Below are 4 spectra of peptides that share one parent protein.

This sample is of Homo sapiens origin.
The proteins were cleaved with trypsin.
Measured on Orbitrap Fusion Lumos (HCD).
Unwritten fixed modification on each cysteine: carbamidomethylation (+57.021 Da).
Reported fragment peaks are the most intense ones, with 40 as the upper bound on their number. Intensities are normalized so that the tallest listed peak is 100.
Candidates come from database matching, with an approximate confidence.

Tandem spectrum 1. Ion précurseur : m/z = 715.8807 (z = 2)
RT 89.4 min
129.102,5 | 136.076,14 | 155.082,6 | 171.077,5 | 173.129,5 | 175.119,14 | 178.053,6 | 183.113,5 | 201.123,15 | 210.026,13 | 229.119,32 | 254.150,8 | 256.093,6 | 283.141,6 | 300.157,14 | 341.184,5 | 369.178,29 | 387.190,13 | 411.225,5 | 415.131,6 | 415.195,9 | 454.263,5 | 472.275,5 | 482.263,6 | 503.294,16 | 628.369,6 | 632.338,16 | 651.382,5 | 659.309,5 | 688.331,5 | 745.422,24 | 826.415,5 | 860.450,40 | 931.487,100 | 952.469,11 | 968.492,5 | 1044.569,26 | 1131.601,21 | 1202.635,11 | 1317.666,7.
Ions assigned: 175.12 is y1 +R | 503.29 is y4 +SQL | 632.34 is y5 +Q[Deamidated] | 745.42 is y6 +L | 860.45 is y7 +D | 931.49 is y8 +A | 1044.57 is y9 +I | 1131.60 is y10 +S | 1202.64 is y11 +A | 1317.67 is y12 +N[Deamidated] | 229.12 is b2 +LN[Deamidated] | 300.16 is b3 +A | 387.19 is b4 +S | 369.18 is b4-H2O | 482.26 is b5-H2O | 201.12 is a2
Suggested sequence: LN[Deamidated]ASIADLQ[Deamidated]SQLR
Confidence: 98%

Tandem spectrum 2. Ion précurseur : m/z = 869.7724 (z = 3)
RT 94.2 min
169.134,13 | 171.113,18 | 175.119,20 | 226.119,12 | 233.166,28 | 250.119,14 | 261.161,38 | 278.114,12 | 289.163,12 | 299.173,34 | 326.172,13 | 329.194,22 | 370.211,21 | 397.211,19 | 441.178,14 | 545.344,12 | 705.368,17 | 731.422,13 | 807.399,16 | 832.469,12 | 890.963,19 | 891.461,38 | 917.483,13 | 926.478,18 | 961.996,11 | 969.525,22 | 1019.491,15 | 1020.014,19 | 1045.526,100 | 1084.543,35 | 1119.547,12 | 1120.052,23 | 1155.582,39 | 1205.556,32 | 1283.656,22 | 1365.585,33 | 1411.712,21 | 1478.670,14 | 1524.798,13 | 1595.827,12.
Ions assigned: 175.12 is y1 +R | 545.34 is y5 | 731.42 is y6 +W | 832.47 is y7 +T | 969.53 is y8 +H | 1084.54 is y9 +D | 1155.58 is y10 +A | 1283.66 is y11 +Q | 1411.71 is y12 +Q | 1524.80 is y13 +L | 1595.83 is y14 +A | 890.96 is y16 2+ +GQ | 926.48 is y17 2+ +A | 962.00 is y18 2+ +A | 1119.55 is y21 2+ +AED | 171.11 is b2 +AV | 299.17 is b3 +Q | 370.21 is b4 +A | 917.48 is y17-H2O 2+ | 891.46 is y16 2+ isotope | 1120.05 is y21 2+ isotope
Suggested sequence: AVQAAEDAAGQALQQADHTWATVVR
Confidence: 99%

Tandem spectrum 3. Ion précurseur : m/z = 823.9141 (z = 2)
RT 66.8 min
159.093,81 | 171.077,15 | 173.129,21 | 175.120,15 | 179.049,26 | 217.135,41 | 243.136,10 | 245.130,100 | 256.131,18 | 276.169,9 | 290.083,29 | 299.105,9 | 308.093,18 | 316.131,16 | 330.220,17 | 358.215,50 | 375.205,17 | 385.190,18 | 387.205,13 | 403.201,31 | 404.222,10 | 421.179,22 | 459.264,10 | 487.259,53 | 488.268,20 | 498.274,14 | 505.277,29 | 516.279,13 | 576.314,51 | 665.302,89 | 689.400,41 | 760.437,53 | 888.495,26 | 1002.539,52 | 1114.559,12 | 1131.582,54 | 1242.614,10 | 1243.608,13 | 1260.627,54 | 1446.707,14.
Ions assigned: 175.12 is y1 +R | 276.17 is y2 +T | 505.28 is y4 +TQ | 576.31 is y5 +A | 689.40 is y6 +L | 760.44 is y7 +A | 888.50 is y8 +Q | 1002.54 is y9 +N | 1131.58 is y10 +E | 1260.63 is y11 +E | 1446.71 is y12 +W | 387.21 is b3 +SLW | 1243.61 is b11 | 1114.56 is y10-NH3 | 1242.61 is y11-H2O | 173.13 is a2 | 316.13 is WE internal | 159.09 is W immonium
Suggested sequence: SLWEENQALATQTR
Confidence: 99%

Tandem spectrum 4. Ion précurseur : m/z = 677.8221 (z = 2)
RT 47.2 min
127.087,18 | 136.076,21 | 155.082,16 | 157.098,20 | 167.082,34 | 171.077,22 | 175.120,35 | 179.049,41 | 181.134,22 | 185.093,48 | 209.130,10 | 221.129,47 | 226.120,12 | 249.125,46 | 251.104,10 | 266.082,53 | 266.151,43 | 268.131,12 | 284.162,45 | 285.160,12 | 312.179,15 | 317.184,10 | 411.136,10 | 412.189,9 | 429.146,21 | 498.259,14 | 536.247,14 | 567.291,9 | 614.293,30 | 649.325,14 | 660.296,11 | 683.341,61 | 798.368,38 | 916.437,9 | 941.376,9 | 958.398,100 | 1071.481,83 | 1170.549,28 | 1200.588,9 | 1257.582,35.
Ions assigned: 175.12 is y1 +R | 312.18 is y2 +H | 498.26 is y3 +W | 683.34 is y5 +GQ | 798.37 is y6 +D | 958.40 is y7 +C | 1071.48 is y8 +L | 536.25 is y8 2+ | 1170.55 is y9 +V | 1257.58 is y10 +S | 185.09 is b2 +PS | 284.16 is b3 +V | 941.38 is y7-NH3 | 167.08 is b2-H2O | 266.15 is b3-H2O | 157.10 is a2
Suggested sequence: PSVLCDGQWHR
Confidence: 99%

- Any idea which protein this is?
  Laminin subunit alpha-5 (LAMA5, O15230).